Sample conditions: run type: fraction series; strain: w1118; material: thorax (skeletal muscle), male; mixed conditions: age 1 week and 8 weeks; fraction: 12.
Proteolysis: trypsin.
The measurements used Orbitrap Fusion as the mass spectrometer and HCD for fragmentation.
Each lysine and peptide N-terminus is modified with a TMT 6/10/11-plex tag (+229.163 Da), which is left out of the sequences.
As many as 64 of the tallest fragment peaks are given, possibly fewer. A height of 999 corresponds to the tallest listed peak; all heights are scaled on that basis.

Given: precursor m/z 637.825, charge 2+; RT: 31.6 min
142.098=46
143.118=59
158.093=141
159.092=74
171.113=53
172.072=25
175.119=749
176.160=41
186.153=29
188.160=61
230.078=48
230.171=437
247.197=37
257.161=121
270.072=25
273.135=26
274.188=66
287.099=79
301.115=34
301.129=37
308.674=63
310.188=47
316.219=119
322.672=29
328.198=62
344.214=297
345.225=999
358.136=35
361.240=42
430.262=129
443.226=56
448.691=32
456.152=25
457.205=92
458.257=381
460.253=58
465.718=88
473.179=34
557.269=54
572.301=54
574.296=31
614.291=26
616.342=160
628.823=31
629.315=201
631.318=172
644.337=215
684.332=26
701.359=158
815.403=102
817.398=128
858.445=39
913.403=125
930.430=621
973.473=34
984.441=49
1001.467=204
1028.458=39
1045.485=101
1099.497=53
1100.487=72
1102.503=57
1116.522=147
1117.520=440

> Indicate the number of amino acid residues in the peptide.
Length: 9 residues.

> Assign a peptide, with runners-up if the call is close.
- NNWGNDAVR (prob. 0.99)

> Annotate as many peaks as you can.
175.119 (y(1)), 274.188 (y(2)), 345.225 (y(3)), 460.253 (y(4)), 574.296 (y(5)), 631.318 (y(6)), 817.398 (y(7)), 344.214 (b(1)), 458.257 (b(2)), 644.337 (b(3)), 701.359 (b(4)), 815.403 (b(5)), 930.430 (b(6)), 1001.467 (b(7)), 158.093 (y(1)-NH3), 257.161 (y(2)-NH3), 328.198 (y(3)-NH3), 443.226 (y(4)-NH3), 557.269 (y(5)-NH3), 614.291 (y(6)-NH3), 684.332 (b(4)-NH3), 913.403 (b(6)-NH3), 984.441 (b(7)-NH3), 316.219 (a(1)), 430.262 (a(2)), 616.342 (a(3)), 973.473 (a(7)), 628.823 (prec-H2O++), 629.315 (prec-NH3++), 143.118 (internal-AV-CO), 171.113 (internal-AV), 172.072 (internal-GN), 230.078 (internal-ND), 273.135 (internal-NW-CO), 287.099 (internal-GND), 301.115 (internal-NDA), 301.129 (internal-NW), 358.136 (internal-GNDA), 473.179 (internal-WGND), 159.092 (immonium W), 230.171 (intact tag)

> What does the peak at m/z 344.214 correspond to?
m/z 344.214 corresponds to b(1), i.e. the first residue (N), charge 1+.